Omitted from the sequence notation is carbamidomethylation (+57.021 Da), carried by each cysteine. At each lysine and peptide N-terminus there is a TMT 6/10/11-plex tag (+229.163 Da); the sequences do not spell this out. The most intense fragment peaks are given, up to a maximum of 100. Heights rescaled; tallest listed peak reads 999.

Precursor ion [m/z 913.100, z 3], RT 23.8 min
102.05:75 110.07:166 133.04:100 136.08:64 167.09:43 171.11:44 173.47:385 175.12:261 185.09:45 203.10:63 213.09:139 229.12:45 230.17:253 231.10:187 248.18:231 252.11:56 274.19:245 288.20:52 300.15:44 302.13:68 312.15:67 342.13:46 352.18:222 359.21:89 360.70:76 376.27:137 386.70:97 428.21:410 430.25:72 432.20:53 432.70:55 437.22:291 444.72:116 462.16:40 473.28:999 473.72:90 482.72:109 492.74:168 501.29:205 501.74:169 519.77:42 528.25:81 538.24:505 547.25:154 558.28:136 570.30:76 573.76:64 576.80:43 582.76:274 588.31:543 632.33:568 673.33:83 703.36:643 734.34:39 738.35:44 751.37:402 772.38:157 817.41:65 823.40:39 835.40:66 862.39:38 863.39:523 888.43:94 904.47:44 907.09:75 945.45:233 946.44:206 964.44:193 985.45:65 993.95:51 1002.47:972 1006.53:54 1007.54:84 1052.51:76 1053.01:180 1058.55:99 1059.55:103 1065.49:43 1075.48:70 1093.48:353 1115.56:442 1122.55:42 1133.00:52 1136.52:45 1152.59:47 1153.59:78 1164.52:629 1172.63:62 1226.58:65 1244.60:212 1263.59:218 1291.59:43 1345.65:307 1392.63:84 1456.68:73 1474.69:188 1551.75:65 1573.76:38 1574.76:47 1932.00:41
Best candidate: EAAMACTEAVETEIGGHYN(+0.98)GQIR, 0.99
Calculated monoisotopic mass: 2736.2686 Da
Explained intensity: 66%
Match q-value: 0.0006
Protein's organism: Chaetomium thermophilum
Observed mass: 2736.278 Da
Order taken from the database: G20-Q21
Peak annotations: immonium E = 102.05, immonium H = 110.07, immonium C(cam) = 133.04, immonium Y = 136.08, internal AV = 171.11, y1 = 175.12, internal TE-CO = 203.10, internal TE-H2O = 213.09, internal VE = 229.12, cleaved tag = 230.17, internal TE = 231.10, internal GGH = 252.11, y2 = 288.20, internal EAV = 300.15, internal TEA = 302.13, b1 = 359.21, b2 = 430.25, y7++ = 444.72, internal ACTE = 462.16, y4 = 473.28, b3 = 501.29, y9++ = 501.74, y10++ = 558.28, y5 = 588.31, b4 = 632.33, y12++ = 673.33, b5 = 703.36, y6-NH3 = 734.34, y6 = 751.37, a6 = 835.40, b6 = 863.39, y7 = 888.43, parent-H2O+++ = 907.09, y8 = 945.45, b7 = 964.44, y9-NH3 = 985.45, b17++ = 993.95, y9 = 1002.47, a8 = 1065.49, b8 = 1093.48, y10 = 1115.56, b19++ = 1133.00, a9 = 1136.52, b9 = 1164.52, y11-H2O = 1226.58, y11 = 1244.60, b10 = 1263.59, y12 = 1345.65, b11 = 1392.63, y13-H2O = 1456.68, y13 = 1474.69, y14 = 1573.76, y14 iso1 = 1574.76

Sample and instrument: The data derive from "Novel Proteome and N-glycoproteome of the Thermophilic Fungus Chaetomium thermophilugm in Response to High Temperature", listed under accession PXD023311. Sample organism: Thermochaetoides thermophila. Experimental condition: strain: CGMCC 3.17990; material: mycelium; medium: CCM medium; time: 3 days growth; temperature: 30, 50 and 55 °C mixed in one TMT set; fraction: 2. Protease: trypsin. The spectra come from Q Exactive Plus, and fragmentation was by HCD.